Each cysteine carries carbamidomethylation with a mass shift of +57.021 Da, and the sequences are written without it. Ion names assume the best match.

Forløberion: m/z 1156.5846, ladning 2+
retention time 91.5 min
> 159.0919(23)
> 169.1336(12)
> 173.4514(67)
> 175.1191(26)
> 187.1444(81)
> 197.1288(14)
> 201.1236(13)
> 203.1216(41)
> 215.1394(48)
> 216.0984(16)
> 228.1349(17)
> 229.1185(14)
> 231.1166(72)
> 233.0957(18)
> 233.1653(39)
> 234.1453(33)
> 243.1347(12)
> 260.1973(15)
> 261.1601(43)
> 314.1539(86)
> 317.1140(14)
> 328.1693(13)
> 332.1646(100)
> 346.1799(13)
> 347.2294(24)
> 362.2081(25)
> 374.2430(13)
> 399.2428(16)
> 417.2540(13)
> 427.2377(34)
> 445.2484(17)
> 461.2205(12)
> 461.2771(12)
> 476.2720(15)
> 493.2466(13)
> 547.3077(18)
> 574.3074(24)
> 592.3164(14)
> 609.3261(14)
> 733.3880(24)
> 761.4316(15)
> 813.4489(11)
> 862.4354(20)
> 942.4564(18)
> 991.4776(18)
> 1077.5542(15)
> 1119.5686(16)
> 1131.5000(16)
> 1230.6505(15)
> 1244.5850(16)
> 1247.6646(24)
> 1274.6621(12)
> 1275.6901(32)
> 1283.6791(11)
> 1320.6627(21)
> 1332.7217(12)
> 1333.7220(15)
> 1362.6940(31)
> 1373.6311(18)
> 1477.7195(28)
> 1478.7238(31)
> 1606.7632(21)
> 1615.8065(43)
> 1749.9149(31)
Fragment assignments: immonium W (159.0919), y2 (234.1453), y3 (347.2294), y4 (476.2720), y5 (547.3077), y6 (733.3880), y7 (862.4354), y8 (991.4776), y9 (1119.5686), y10 (1247.6646), y11 (1362.6940)
Best hit: VM[Oxidation]TVFIENDKKEEWAELSK
Match probability: 85%
Modifications: oxidation on M2 | Precursor mass error: +6.1 ppm | Share of listed intensity explained: 15% | Bonds covered: 10 of 18 | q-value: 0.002 | From protein: Ion-translocating oxidoreductase complex subunit C (rnfC, Q8RIJ6) | Location: 99-117 | Protein's organism: Fusobacterium nucleatum | Observed mass: 2311.155 Da | Order taken from the database: V1-N8, S18-K19

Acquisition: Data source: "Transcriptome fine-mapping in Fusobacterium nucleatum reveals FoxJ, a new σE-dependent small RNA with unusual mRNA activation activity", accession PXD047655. The sample material stems from Fusobacterium nucleatum subsp. nucleatum ATCC 23726. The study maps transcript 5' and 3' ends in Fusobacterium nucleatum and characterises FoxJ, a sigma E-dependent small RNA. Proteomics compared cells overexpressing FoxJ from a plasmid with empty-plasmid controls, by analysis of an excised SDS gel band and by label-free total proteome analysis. The sample: strain: ATCC 23726; material: cells; genome: NZ_CP028109.1. The enzyme used for digestion was trypsin. Fragmentation was carried out by HCD, with Orbitrap Fusion as the instrument.